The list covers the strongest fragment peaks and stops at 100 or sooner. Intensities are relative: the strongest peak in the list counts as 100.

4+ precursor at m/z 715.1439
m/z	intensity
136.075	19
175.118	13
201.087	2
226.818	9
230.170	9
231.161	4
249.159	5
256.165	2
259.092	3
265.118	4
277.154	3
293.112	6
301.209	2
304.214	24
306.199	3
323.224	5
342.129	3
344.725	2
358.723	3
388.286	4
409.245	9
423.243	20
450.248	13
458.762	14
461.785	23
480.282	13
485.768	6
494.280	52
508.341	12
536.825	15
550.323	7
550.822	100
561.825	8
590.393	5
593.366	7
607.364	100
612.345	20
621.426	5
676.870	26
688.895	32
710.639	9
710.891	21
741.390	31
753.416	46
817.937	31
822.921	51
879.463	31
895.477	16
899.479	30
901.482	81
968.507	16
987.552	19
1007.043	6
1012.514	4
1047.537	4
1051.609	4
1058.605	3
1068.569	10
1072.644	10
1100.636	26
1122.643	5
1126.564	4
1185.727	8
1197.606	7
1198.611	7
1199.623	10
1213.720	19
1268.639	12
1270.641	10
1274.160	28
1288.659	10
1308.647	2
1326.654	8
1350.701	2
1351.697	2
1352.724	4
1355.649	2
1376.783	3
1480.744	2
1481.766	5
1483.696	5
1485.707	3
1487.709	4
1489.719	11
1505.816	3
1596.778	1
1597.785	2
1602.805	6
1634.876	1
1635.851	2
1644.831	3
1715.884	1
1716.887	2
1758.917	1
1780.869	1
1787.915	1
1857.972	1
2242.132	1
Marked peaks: 175.118 y(1) +R, 304.214 y(2)++ +K(tmtpro), 461.785 y(5)++ +SVE, 1051.609 y(6) +E, 1122.643 y(7) +A, 561.825 y(7)++, 612.345 y(8)++ +T, 1352.724 y(9) +E, 676.870 y(9)++, 1481.766 y(10) +E, 741.390 y(10)++, 1644.831 y(11) +Y, 822.921 y(11)++, 879.463 y(12)++ +L, 1007.043 y(15)++ +AAL, 231.161 b(1)++ +(tmtpro)-R, 358.723 b(4)++ +PAS, 423.243 b(5)++ +E, 458.762 b(6)++ +A, 987.552 b(7) +A, 494.280 b(7)++, 1100.636 b(8) +L, 550.822 b(8)++, 1213.720 b(9) +L, 607.364 b(9)++, 1376.783 b(10) +Y, 688.895 b(10)++, 1505.816 b(11) +E, 753.416 b(11)++, 1634.876 b(12) +E, 817.937 b(12)++, 968.507 b(15)++ +TAE, 590.393 y(2)-NH3, 306.199 b(3)-H2O++, 450.248 b(6)-NH3++, 485.768 b(7)-NH3++, 1072.644 a(8), 1185.727 a(9), 710.639 prec-H2O++++, 710.891 prec-NH3++++, 201.087 EA internal, 249.159 LY-CO internal, 256.165 AAL internal, 259.092 EE internal, 265.118 YE-CO internal, 277.154 LY internal, 293.112 YE internal, 136.075 Imm-Y
Best hit: (tmtpro)-RPASEAALLYEETAESVEK(tmtpro)R
Confidence: near certain
Close rivals: none close
Modifications: a TMTpro tag on the N-terminus and a TMTpro tag on K19; Elemental formula: C112[13C]14H207N29[15N]4O41; Monoisotopic mass: 2856.5478 Da; Mass error: -0.5 ppm; Intensity explained: 68%; Cleavages seen: 15 of 19; Order not fixed by the main ion series: P2-S4, S16-E18

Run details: The proteins were cleaved with trypsin. The measurements were made on Orbitrap Fusion Lumos.